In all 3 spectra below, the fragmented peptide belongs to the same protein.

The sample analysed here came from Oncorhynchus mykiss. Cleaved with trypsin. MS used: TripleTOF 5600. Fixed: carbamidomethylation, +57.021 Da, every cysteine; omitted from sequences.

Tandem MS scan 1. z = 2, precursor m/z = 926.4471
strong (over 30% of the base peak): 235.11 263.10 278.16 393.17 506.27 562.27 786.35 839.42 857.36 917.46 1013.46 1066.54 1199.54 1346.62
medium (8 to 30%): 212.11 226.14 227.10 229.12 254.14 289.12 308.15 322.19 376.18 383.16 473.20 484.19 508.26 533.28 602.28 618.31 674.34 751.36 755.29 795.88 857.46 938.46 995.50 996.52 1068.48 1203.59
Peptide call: FDLSGEHAGVWFIDMK - high
Peak identities:
y2: 278.16
y3: 393.17
y4: 506.27
y6: 839.42
y8: 995.50
y9: 1066.54
y10: 1203.59
b2: 263.10
b3: 376.18
b7: 786.35
b10: 1013.46
b11: 1199.54
b12: 1346.62
a2: 235.11
DL internal: 229.12

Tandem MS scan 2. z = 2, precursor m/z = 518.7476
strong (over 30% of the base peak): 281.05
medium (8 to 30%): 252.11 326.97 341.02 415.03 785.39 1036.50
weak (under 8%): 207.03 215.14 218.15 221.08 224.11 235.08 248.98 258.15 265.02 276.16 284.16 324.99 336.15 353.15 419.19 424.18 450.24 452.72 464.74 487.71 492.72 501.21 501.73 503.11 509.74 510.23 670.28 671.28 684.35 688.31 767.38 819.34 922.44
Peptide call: NHTAYTMAK - high
Peak identities:
y2: 218.15
y4: 450.24
y6: 684.35
y7: 785.39
y8: 922.44
b2: 252.11
b3: 353.15
b6: 688.31
b7: 819.34
y7-H2O: 767.38
y8-H2O^2+: 452.72
b2-NH3: 235.08
b6-H2O: 670.28
b6-NH3: 671.28
b6-NH3^2+: 336.15
a2: 224.11
precursor-H2O^2+: 509.74
precursor-NH3^2+: 510.23

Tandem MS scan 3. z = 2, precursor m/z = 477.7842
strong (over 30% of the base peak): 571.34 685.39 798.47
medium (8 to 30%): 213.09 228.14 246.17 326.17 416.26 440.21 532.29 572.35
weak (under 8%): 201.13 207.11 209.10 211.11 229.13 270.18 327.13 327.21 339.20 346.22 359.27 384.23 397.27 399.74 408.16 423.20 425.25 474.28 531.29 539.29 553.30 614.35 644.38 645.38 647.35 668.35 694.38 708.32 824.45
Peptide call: GVLNPDIVK - high
Peak identities:
y3: 359.27
y4: 474.28
y5: 571.34
y6: 685.39
y7: 798.47
y7^2+: 399.74
b3: 270.18
b4: 384.23
y6-NH3: 668.35
PD internal: 213.09
LN internal: 228.14
PDI internal: 326.17
NPD internal: 327.13
LNPD internal: 440.21

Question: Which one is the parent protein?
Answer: Hydroxysteroid dehydrogenase-like protein 2 (hsdl2, A0A8K9WQH6).

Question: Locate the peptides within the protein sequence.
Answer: NHTAYTMAK (187-195), GVLNPDIVK (338-346), FDLSGEHAGVWFIDMK (354-369).

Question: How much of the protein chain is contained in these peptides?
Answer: Residue count: 34 covered of 437 total (8%).